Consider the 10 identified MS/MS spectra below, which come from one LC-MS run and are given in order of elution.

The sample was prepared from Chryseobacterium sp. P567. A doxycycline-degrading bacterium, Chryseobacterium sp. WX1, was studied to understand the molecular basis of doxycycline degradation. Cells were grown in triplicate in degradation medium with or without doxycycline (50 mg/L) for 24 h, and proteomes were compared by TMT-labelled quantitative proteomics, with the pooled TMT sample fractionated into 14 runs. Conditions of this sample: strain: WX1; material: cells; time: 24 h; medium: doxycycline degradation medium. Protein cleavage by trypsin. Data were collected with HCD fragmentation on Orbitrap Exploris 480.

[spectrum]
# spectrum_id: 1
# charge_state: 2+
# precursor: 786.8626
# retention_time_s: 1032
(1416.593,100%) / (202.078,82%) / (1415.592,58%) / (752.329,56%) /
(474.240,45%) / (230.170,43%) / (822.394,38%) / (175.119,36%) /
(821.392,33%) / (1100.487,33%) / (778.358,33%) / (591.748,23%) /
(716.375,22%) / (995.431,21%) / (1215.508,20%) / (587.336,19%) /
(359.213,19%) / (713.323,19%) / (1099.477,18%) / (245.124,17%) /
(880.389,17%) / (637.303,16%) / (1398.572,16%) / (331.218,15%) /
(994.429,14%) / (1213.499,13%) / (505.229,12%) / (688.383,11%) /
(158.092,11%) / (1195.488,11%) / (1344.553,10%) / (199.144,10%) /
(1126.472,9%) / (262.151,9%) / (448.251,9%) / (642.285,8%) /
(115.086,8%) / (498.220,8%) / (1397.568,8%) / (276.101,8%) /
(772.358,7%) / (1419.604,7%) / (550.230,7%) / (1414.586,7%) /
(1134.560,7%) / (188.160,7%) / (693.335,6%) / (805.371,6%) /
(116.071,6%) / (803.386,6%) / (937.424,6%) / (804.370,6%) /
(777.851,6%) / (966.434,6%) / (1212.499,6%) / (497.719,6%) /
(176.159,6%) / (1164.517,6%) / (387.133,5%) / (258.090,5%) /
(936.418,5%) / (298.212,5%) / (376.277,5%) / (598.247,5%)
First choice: [TMT6plex]-EDYDQNMSVSR (99%)
Mods: a TMT 6/10/11-plex tag on the N-terminus; Intensity explained: 37%; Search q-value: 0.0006
Annotated peaks: {"y1-17": 158.092, "y1": 175.119, "cleaved tag": 230.170, "y2-17": 245.124, "y2": 262.151, "a1": 331.218, "b1": 359.213, "y4": 448.251, "b2": 474.240, "b3": 637.303, "y6": 693.335, "b4": 752.329, "p-18^2": 777.851, "y7-18": 803.386, "y7-17": 804.370, "y7-17 13C": 805.371, "y7": 821.392, "b5": 880.389, "y8": 936.418, "y8 13C": 937.424, "a6": 966.434, "b6": 994.429, "y9": 1099.477, "b8": 1212.499}

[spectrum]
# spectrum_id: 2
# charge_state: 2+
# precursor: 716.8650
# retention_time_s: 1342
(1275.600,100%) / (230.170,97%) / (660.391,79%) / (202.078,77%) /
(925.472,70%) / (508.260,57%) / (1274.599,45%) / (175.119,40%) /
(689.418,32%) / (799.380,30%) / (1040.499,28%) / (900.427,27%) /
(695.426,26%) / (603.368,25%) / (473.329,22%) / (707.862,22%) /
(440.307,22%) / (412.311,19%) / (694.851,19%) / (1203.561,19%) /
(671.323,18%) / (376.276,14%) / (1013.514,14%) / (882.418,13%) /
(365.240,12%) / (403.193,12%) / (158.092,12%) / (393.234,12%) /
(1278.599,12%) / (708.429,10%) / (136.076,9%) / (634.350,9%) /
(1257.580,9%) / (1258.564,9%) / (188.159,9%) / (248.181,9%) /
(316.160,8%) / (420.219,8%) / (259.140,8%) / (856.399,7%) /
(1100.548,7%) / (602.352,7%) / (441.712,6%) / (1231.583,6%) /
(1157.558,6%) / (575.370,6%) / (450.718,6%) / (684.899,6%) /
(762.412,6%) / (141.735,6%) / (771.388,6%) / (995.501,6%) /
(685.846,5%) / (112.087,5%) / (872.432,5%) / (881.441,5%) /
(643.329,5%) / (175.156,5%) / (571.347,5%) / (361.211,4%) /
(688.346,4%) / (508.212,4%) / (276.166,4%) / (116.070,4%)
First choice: [TMT6plex]-YDYQTISGTR (99%)
Mods: a TMT 6/10/11-plex tag on the N-terminus; Intensity explained: 46%; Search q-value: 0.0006
Annotated peaks: {"imm R-17": 112.087, "imm Y": 136.076, "y1-17": 158.092, "y1": 175.119, "cleaved tag": 230.170, "y2-17": 259.140, "y2": 276.166, "y3-17": 316.160, "a1": 365.240, "b1": 393.234, "y4-17": 403.193, "y4": 420.219, "b2": 508.260, "y6": 634.350, "a3": 643.329, "b3": 671.323, "p-18^2": 707.862, "y7": 762.412, "a4": 771.388, "b4": 799.380, "a5": 872.432, "b5-18": 882.418, "b5": 900.427, "y8": 925.472, "b6-18": 995.501, "b6": 1013.514, "y9": 1040.499, "b7": 1100.548, "b8": 1157.558}

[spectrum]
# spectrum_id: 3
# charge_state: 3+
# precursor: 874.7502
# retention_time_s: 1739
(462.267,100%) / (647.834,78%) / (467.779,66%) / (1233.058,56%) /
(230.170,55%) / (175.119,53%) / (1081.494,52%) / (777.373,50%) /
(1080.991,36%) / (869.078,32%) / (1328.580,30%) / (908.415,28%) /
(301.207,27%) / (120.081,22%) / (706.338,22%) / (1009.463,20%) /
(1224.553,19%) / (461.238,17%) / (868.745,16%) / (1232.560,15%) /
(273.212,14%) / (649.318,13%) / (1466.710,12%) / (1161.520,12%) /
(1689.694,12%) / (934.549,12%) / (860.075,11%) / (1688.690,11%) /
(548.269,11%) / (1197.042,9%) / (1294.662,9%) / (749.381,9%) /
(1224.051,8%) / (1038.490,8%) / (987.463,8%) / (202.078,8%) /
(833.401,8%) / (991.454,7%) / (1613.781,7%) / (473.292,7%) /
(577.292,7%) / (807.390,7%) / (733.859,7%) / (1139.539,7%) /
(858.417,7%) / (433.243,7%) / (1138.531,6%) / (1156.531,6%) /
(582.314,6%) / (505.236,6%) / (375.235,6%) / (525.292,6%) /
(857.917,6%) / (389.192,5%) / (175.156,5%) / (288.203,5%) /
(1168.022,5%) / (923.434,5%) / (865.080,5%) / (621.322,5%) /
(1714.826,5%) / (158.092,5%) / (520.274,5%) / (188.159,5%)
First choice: [TMT6plex]-AC[Carbamidomethyl]STGAMTFGDMNDK[TMT6plex]DSSIR (99%)
Mods: a TMT 6/10/11-plex tag on the N-terminus, carbamidomethylation on C2 and a TMT 6/10/11-plex tag on K15; Intensity explained: 85%; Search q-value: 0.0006
Annotated peaks: {"imm F": 120.081, "y1-17": 158.092, "y1": 175.119, "cleaved tag": 230.170, "a1": 273.212, "y2": 288.203, "b1": 301.207, "y3": 375.235, "a2": 433.243, "b2": 461.238, "y4": 462.267, "y6^2": 467.779, "internal DK[TMT6plex]": 473.292, "a3": 520.274, "y7^2": 525.292, "b3": 548.269, "y5": 577.292, "y8^2": 582.314, "a4": 621.322, "y9^2": 647.834, "b4": 649.318, "b5": 706.338, "y11^2": 733.859, "a6": 749.381, "b6": 777.373, "y12^2": 807.390, "y13^2": 857.917, "y13^2 13C": 858.417, "p-18^3": 868.745, "p-17^3": 869.078, "b7": 908.415, "y14^2": 923.434, "y6": 934.549, "y16^2": 987.463, "b8-18": 991.454, "b8": 1009.463, "b16^2": 1080.991, "b16^2 13C": 1081.494, "b9-18": 1138.531, "b9-18 13C": 1139.539, "b9": 1156.531, "y19^2": 1161.520, "b18^2": 1168.022, "y9": 1294.662, "b11": 1328.580, "y11": 1466.710, "y12": 1613.781, "b14": 1688.690, "b14 13C": 1689.694, "y13": 1714.826}

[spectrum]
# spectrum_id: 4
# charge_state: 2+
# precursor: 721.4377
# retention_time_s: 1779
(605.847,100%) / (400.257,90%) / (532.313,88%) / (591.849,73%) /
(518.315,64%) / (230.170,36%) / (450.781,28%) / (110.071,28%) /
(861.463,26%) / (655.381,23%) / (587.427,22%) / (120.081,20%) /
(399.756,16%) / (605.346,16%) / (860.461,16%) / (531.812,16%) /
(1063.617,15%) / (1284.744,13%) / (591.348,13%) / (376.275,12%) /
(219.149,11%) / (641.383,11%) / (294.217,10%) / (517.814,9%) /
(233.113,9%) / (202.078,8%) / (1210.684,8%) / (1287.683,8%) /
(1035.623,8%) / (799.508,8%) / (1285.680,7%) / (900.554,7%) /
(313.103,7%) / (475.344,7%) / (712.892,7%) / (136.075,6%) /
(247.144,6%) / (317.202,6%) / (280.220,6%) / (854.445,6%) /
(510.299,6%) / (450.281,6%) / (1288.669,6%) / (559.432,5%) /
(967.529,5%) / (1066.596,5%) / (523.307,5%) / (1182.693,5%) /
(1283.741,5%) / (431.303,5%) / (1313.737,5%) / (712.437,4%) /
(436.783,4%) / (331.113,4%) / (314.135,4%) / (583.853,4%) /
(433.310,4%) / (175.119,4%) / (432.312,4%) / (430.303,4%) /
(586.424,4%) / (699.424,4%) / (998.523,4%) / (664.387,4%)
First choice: [TMT6plex]-SFTSTTIVK[TMT6plex] (90%)
Mods: a TMT 6/10/11-plex tag on the N-terminus and a TMT 6/10/11-plex tag on K9; Intensity explained: 10%; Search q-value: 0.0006
Annotated peaks: {"imm F": 120.081, "cleaved tag": 230.170, "b1": 317.202, "y1": 376.275, "y2": 475.344, "p-18^2": 712.437, "b6": 854.445, "b7": 967.529, "b8": 1066.596}

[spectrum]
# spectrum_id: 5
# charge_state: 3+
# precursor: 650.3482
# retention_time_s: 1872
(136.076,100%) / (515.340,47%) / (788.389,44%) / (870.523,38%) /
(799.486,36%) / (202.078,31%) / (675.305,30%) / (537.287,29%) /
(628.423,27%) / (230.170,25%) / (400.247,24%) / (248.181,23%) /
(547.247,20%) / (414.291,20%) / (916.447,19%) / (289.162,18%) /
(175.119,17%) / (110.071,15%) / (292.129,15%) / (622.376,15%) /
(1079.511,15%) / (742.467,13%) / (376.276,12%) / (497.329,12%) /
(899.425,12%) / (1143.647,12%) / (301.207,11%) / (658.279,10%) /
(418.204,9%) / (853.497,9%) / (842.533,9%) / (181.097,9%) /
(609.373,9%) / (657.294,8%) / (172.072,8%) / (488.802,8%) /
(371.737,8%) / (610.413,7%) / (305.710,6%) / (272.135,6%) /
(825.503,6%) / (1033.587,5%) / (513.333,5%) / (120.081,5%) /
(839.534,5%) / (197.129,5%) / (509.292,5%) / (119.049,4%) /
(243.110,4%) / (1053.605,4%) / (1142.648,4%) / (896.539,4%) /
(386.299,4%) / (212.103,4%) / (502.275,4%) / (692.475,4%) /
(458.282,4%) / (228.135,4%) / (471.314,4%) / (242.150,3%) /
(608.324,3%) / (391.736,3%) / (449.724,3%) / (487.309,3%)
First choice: [TMT6plex]-AITINGAYQLQEENR (99%)
Mods: a TMT 6/10/11-plex tag on the N-terminus; Intensity explained: 69%; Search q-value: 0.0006
Annotated peaks: {"imm Y": 136.076, "internal NG": 172.072, "y1": 175.119, "internal IN": 228.135, "cleaved tag": 230.170, "internal QL": 242.150, "internal NGA": 243.110, "y2-17": 272.135, "y2": 289.162, "internal YQ": 292.129, "b1": 301.207, "a2": 386.299, "b2": 414.291, "y3": 418.204, "y7-18^2": 449.724, "b3-18": 497.329, "b3": 515.340, "y4": 547.247, "b4-18": 610.413, "b4": 628.423, "y5-18": 657.294, "y5-17": 658.279, "y5": 675.305, "b5": 742.467, "y6": 788.389, "b6": 799.486, "a7": 842.533, "b7-17": 853.497, "b7": 870.523, "y7-17": 899.425, "y7": 916.447, "b8": 1033.587, "y8": 1079.511}

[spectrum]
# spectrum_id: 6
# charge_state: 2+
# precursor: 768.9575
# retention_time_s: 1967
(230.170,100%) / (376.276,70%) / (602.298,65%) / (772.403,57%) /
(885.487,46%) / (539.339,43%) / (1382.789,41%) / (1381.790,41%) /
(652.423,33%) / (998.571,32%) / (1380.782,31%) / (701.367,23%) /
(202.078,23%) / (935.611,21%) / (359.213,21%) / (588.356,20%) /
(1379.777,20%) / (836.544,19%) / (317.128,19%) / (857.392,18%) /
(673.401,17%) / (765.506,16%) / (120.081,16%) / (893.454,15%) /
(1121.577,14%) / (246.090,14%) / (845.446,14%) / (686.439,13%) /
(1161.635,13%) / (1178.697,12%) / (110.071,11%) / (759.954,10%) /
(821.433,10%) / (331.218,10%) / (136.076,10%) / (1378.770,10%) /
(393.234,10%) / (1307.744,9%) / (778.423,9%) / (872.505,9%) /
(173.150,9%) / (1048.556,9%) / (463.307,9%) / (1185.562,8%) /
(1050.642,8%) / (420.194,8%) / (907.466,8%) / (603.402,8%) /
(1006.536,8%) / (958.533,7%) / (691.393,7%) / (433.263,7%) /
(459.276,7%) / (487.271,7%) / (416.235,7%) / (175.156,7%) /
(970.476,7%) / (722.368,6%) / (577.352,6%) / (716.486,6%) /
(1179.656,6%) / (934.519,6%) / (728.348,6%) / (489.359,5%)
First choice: [TMT6plex]-EGADVAIIYK[TMT6plex] (99%)
Mods: a TMT 6/10/11-plex tag on the N-terminus and a TMT 6/10/11-plex tag on K10; Intensity explained: 55%; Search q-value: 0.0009
Annotated peaks: {"imm Y": 136.076, "cleaved tag": 230.170, "a1": 331.218, "b1": 359.213, "y1": 376.276, "b2": 416.235, "a3": 459.276, "b3": 487.271, "y2": 539.339, "b4": 602.298, "y3": 652.423, "b5": 701.367, "p-18^2": 759.954, "y4": 765.506, "b6": 772.403, "y5": 836.544, "b7": 885.487, "y6": 935.611, "b8": 998.571, "y7": 1050.642, "b9": 1161.635, "y9": 1178.697}

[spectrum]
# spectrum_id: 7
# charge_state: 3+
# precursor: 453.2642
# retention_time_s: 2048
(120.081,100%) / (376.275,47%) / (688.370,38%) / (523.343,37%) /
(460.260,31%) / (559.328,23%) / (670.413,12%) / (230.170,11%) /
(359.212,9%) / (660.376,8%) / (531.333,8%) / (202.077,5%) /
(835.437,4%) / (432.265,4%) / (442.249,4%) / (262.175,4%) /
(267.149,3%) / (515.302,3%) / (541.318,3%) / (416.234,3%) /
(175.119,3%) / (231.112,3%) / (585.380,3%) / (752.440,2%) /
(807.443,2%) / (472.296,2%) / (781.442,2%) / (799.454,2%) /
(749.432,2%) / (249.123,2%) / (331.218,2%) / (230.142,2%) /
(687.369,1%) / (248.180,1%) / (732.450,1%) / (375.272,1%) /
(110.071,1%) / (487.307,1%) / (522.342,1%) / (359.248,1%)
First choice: [TMT6plex]-ETVEFFK[TMT6plex] (99%)
Mods: a TMT 6/10/11-plex tag on the N-terminus and a TMT 6/10/11-plex tag on K7; Intensity explained: 89%; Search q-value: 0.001
Annotated peaks: {"imm F": 120.081, "cleaved tag": 230.170, "y2^2": 262.175, "a1": 331.218, "b1": 359.212, "y1-17": 359.248, "y1": 376.275, "a2": 432.265, "b2-18": 442.249, "b2": 460.260, "y2": 523.343, "a3": 531.333, "b3-18": 541.318, "b3": 559.328, "a4": 660.376, "y3": 670.413, "b4": 688.370, "y4-18": 781.442, "y4": 799.454, "a5": 807.443, "b5": 835.437}

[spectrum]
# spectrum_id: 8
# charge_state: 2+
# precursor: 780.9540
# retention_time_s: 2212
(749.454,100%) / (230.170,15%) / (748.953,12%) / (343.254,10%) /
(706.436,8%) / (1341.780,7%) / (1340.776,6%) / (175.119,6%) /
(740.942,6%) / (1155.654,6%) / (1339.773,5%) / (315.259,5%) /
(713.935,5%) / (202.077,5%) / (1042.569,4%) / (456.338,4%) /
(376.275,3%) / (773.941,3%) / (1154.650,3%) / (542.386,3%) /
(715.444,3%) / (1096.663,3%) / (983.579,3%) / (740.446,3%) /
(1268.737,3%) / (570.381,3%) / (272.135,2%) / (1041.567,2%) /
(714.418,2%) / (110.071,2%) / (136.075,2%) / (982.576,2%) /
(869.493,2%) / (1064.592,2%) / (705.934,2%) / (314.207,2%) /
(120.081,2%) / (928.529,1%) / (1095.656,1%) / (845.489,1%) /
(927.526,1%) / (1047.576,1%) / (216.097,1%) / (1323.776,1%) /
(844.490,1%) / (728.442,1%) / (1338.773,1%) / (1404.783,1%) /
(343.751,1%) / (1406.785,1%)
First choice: [TMT6plex]-LLNM[Oxidation]ESLLLNR (90%)
Mods: a TMT 6/10/11-plex tag on the N-terminus and oxidation on M4; Intensity explained: 30%; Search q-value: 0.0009
Annotated peaks: {"y1": 175.119, "cleaved tag": 230.170, "y2-17": 272.135, "a1": 315.259, "b1": 343.254, "b2": 456.338, "a3": 542.386, "b3": 570.381, "y6": 715.444, "p-64^2": 748.953, "y7": 844.490, "b6-64": 869.493, "y8-64": 927.526, "y8-64 13C": 928.529, "b7-64": 982.576, "b7-64 13C": 983.579, "y9-64": 1041.567, "b8-64": 1095.656, "y10-64": 1154.650}

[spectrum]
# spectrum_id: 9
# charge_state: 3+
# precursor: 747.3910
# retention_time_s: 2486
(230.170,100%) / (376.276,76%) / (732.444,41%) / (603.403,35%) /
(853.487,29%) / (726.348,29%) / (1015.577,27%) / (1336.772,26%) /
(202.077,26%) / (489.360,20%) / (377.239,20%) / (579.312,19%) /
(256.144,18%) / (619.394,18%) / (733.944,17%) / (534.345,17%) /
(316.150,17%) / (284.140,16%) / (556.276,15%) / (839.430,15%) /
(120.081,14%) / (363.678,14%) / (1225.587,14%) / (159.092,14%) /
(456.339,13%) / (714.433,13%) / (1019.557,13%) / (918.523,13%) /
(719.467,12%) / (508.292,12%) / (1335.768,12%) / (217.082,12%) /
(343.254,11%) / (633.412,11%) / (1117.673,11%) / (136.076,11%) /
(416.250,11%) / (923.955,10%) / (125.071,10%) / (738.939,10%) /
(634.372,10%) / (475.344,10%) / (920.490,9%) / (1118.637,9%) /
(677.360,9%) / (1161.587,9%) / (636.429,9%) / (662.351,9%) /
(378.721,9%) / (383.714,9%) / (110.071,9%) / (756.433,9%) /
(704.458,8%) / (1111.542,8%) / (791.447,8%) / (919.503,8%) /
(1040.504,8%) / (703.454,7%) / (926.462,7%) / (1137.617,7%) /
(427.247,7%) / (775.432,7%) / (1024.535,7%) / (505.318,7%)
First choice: [TMT6plex]-WYM[Oxidation]ISNANPWENLK[TMT6plex] (99%)
Mods: a TMT 6/10/11-plex tag on the N-terminus, oxidation on M3 and a TMT 6/10/11-plex tag on K14; Intensity explained: 49%; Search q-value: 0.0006
Annotated peaks: {"imm Y": 136.076, "imm W": 159.092, "cleaved tag": 230.170, "y1": 376.276, "b1": 416.250, "y2": 489.360, "y6^2": 508.292, "b2": 579.312, "y3": 603.403, "b3-64": 662.351, "y4-18": 714.433, "b3": 726.348, "y4": 732.444, "b4-64": 775.432, "b4": 839.430, "y5": 918.523, "b5": 926.462, "y6": 1015.577, "b6": 1040.504, "b7": 1111.542, "b8-64": 1161.587, "b8": 1225.587}

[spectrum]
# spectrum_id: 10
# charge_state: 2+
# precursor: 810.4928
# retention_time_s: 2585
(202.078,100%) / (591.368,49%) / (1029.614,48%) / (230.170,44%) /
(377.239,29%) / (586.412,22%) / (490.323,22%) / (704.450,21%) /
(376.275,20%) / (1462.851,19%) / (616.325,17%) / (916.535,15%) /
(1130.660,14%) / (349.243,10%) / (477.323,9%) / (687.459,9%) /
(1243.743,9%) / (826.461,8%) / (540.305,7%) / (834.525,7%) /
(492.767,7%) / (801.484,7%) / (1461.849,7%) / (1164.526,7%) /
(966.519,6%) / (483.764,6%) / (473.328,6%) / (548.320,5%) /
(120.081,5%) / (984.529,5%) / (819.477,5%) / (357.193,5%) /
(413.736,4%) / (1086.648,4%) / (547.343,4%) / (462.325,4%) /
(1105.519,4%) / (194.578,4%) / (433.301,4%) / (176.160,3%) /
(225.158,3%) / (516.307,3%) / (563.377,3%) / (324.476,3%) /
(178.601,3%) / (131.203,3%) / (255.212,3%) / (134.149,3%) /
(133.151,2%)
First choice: [TMT6plex]-FLTPLDINTK[TMT6plex] (99%)
Mods: a TMT 6/10/11-plex tag on the N-terminus and a TMT 6/10/11-plex tag on K10; Intensity explained: 52%; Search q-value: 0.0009
Annotated peaks: {"imm F": 120.081, "cleaved tag": 230.170, "a1": 349.243, "y1": 376.275, "b1": 377.239, "a2": 462.325, "y2": 477.323, "b2": 490.323, "a3": 563.377, "b3": 591.368, "y4": 704.450, "p-18^2": 801.484, "y5": 819.477, "b6": 916.535, "b7": 1029.614, "y8": 1130.660, "y9": 1243.743}